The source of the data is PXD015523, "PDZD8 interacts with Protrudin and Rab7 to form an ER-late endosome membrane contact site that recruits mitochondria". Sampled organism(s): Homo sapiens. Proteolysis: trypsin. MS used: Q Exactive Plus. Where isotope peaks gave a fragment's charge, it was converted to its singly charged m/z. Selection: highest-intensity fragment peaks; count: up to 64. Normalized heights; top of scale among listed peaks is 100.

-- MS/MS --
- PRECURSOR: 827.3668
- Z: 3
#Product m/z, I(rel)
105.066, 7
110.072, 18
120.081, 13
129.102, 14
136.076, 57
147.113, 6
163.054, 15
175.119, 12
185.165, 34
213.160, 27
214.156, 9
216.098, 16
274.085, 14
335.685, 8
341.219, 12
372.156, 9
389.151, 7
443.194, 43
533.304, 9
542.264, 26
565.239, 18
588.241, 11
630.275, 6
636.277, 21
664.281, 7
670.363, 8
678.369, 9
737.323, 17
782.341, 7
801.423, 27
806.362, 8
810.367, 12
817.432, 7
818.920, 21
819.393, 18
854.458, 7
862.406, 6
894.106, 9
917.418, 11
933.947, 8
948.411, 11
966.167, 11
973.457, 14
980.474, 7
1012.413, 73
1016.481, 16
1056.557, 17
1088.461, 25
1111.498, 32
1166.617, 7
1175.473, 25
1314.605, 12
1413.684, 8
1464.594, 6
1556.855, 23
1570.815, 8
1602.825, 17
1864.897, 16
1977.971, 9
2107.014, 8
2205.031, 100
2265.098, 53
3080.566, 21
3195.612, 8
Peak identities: 1012.41 (y8), 136.08 (Y immonium), 185.17 (a2), 213.16 (b2), 1175.47 (y9), 636.28 (y5), 565.24 (y4), 737.32 (y6), 1016.48 (b9), 175.12 (y1), 917.42 (b8), 588.24 (y9^2+), 948.41 (y8-CH4SO), 782.34 (y13^2+), 630.28 (int. PC(+57.02)C(+57.02)IV), 1464.59 (y12)
Top candidate: LVSSPC(+57.02)C(+57.02)IVTSTYGW(+31.99)TANM(+15.99)ER
Estimated probability: 40%
Observed mass: 2479.079 Da